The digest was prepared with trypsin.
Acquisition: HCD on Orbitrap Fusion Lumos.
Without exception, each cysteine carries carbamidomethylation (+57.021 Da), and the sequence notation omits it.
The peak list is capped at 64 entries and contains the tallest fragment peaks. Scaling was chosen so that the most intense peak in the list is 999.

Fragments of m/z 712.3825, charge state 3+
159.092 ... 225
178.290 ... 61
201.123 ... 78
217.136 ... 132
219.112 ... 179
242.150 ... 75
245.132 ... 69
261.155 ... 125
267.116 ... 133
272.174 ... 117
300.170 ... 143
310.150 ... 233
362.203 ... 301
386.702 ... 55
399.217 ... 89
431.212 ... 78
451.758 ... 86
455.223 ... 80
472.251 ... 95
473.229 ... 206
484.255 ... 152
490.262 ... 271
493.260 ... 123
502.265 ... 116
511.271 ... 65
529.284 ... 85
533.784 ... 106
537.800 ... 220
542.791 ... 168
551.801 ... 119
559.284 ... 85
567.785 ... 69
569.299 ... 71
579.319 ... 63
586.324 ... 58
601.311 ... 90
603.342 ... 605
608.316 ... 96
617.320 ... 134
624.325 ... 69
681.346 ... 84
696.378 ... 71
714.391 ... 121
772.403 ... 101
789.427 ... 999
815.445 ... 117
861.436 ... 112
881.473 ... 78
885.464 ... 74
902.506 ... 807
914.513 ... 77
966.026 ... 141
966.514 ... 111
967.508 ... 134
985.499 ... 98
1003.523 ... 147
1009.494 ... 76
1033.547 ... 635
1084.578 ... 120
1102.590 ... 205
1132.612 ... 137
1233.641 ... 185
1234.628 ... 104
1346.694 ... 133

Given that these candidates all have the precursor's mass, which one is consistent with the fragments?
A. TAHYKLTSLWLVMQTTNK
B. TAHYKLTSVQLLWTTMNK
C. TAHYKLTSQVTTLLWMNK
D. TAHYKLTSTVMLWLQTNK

Selected: D, TAHYKLTSTVMLWLQTNK. b and y ions matched: 7 for A, 6 for B, 6 for C and 20 for D.

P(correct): 99%
Assignments: 159.092 -> W immonium; 201.123 -> TV internal; 217.136 -> ML-CO internal; 242.150 -> LQ internal; 245.132 -> ML internal; 261.155 -> y2; 272.174 -> LW-CO internal; 300.170 -> LW internal; 310.150 -> b3; 362.203 -> y3; 386.702 -> y6-NH3^2; 399.217 -> b7-H2O^2; 431.212 -> MLW internal; 451.758 -> y7^2; 472.251 -> y4-H2O; 473.229 -> y4-NH3; 490.262 -> y4; 493.260 -> b9-H2O^2; 502.265 -> b9^2; 542.791 -> b10-H2O^2; 551.801 -> b10^2; 586.324 -> y5-NH3; 601.311 -> b5; 603.342 -> y5; 608.316 -> b11-H2O^2; 617.320 -> b11^2; 696.378 -> b6-H2O; 714.391 -> b6; 772.403 -> y6-NH3; 789.427 -> y6; 815.445 -> b7; 902.506 -> y7; 985.499 -> b9-H2O; 1003.523 -> b9; 1033.547 -> y8; 1084.578 -> b10-H2O; 1102.590 -> b10; 1132.612 -> y9; 1233.641 -> b11; 1346.694 -> b12